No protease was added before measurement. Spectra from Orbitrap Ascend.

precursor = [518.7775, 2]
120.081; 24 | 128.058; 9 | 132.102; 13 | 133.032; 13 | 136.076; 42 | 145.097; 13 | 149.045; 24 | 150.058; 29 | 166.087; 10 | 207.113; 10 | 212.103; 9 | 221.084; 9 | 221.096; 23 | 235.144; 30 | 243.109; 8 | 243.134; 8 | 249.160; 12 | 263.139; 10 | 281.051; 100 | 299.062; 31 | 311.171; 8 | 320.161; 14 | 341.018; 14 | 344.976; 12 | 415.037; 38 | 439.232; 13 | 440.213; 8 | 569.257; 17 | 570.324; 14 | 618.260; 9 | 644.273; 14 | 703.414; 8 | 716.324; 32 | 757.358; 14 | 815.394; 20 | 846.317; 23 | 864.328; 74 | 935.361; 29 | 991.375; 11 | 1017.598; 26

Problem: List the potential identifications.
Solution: VYGFPVNQL (0.99)

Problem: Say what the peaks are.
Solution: 120.081 is imm F | 132.102 is y1+ | 136.076 is imm Y | 235.144 is a2+ | 243.134 is y2-NH3+ | 263.139 is b2+ | 320.161 is b3+ | 570.324 is y5+
Looks chimeric with: DPNLEFVAM, 2+, precursor 518.25. Ions: 150.058 is y1+ | 221.096 is y2+ | 440.213 is b4+ | 569.257 is b5+ | 716.324 is b6+ | 815.394 is b7+